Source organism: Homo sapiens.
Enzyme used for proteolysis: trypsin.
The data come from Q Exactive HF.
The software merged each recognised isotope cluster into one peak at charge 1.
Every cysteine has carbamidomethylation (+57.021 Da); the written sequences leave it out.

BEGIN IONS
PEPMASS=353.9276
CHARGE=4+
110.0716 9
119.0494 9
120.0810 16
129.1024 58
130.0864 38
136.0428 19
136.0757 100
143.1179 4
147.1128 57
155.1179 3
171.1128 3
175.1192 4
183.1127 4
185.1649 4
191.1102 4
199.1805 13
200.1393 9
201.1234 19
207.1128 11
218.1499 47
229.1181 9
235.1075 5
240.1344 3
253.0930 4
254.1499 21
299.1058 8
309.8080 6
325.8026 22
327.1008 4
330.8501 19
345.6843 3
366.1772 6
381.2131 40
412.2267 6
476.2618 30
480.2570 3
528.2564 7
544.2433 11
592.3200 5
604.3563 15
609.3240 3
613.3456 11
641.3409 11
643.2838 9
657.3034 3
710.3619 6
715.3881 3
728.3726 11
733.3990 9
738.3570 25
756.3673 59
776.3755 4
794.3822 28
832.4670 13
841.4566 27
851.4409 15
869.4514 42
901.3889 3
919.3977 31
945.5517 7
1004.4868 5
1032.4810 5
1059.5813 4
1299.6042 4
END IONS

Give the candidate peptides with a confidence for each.
LDHKFDLM[Dioxidation]YAK
Confidence: 0.90
Close rivals: none found

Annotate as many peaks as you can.
| m/z | ion |
|---|---|
| 136.0757 | immonium Y |
| 756.3673 | b6 |
| 129.1024 | y1-H2O |
| 147.1128 | y1 |
| 218.1499 | y2 |
| 869.4514 | b7 |
| 381.2131 | y3 |
| 130.0864 | y1-NH3 |
| 476.2618 | b4-H2O |
| 841.4566 | a7 |
| 738.3570 | b6-H2O |
| 201.1234 | a2 |
| 120.0810 | immonium F |
| 851.4409 | b7-H2O |
| 613.3456 | a5 |
| 728.3726 | a6 |
| 207.1128 | internal YA-CO |
| 544.2433 | y4 |
| 641.3409 | b5 |
| 200.1393 | y2-H2O |
| 229.1181 | b2 |
| 110.0716 | immonium H |
| 299.1058 | internal M[Dioxidation]Y-CO |
| 528.2564 | internal DHKF |
| 366.1772 | b3 |
| 1004.4868 | a8 |
| 1032.4810 | b8 |
| 235.1075 | internal YA |
| 1299.6042 | y10 |
| 253.0930 | internal DH |
| 191.1102 | y3²⁺ |
| 327.1008 | internal M[Dioxidation]Y |

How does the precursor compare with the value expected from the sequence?
Expected m/z 353.9274; deviation +0.5 ppm.